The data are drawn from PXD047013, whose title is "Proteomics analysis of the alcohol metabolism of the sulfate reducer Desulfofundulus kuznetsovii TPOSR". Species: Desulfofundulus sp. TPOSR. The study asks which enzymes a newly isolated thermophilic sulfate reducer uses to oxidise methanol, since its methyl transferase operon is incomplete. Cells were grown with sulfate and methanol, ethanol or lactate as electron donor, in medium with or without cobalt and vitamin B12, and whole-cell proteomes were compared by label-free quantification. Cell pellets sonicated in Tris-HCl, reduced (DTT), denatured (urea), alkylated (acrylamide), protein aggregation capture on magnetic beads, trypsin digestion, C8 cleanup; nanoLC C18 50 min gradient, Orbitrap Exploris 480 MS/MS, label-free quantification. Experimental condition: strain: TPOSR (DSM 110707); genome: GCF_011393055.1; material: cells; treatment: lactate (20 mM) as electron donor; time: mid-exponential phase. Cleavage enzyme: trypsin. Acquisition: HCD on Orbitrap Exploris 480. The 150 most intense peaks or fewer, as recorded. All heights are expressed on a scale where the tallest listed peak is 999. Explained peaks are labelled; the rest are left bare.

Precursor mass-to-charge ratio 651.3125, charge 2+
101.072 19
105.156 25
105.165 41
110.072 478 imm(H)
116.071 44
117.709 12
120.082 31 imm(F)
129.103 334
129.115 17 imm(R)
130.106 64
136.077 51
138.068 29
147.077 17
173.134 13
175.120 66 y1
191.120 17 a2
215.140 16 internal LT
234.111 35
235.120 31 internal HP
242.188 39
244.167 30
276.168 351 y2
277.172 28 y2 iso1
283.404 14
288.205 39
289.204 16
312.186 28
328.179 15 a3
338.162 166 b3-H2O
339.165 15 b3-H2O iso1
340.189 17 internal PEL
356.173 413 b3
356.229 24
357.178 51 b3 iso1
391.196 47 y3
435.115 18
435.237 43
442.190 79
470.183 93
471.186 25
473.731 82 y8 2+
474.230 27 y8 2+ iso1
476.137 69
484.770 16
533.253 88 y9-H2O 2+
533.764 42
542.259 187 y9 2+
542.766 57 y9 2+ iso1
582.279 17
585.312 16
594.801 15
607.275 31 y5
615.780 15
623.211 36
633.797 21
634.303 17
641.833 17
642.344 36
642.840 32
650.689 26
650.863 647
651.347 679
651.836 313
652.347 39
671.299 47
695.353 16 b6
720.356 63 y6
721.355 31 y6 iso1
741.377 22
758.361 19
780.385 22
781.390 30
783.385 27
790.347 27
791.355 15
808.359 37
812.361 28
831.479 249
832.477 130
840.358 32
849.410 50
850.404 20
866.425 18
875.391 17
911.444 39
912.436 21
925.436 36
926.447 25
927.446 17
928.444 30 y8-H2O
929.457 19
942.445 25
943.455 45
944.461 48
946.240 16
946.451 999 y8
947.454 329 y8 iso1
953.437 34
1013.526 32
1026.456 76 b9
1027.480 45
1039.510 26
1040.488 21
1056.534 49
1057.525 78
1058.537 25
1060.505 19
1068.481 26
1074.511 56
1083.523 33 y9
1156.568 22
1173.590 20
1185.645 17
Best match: AFHPELTDDTR (prob. 99%)
Modified residues: none
Elemental formula: C56H84N16O20
Monoisotopic mass: 1300.6048 Da
Error: +4.4 ppm
Matched intensity: 45%
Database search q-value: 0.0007
Precursor neutral mass: 1300.610 Da
Order taken from the database: A1-F2, P4-E5, T7-D8